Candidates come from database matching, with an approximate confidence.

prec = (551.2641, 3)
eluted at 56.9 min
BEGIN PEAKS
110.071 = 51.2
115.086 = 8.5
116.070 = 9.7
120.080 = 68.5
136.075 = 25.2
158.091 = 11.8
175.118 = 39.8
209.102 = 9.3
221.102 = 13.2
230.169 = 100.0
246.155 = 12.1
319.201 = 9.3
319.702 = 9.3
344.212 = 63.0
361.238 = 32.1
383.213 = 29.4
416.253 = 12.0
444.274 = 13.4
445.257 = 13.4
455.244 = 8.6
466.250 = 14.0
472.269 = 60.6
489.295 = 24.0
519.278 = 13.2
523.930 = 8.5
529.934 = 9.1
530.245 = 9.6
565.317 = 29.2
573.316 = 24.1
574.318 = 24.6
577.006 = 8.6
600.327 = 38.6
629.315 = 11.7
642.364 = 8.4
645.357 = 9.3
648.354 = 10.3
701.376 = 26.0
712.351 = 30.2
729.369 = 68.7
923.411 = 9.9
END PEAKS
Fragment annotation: 230.169 is intact tag, 729.369 is b(4), 120.080 is immonium F, 344.212 is b(1), 472.269 is b(2), 110.071 is immonium H, 175.118 is y(1), 600.327 is b(3), 712.351 is y(6)-64, 383.213 is y(3), 565.317 is y(5)-64, 701.376 is a(4), 466.250 is y(4)-64, 444.274 is a(2), 246.155 is y(2), 158.091 is y(1)-17, 629.315 is y(5), 923.411 is y(7), 530.245 is y(4), 209.102 is internal HA, 529.934 is p-64^3, 455.244 is b(2)-17
ID: [TMT6plex]-NQQEFM[Oxidation]VM[Oxidation]HAR
ID confidence: confident
Molecular formula: C66[13C]4H111N20[15N]O21S2 | Precursor error: -6.3 ppm | Explained intensity: 73% | Bonds covered: 9 of 10 | Observed mass: 1650.770 Da

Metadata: Species listed for the study: Mus musculus and Rattus norvegicus. Digestion protease: trypsin. Instrument = Q Exactive HF.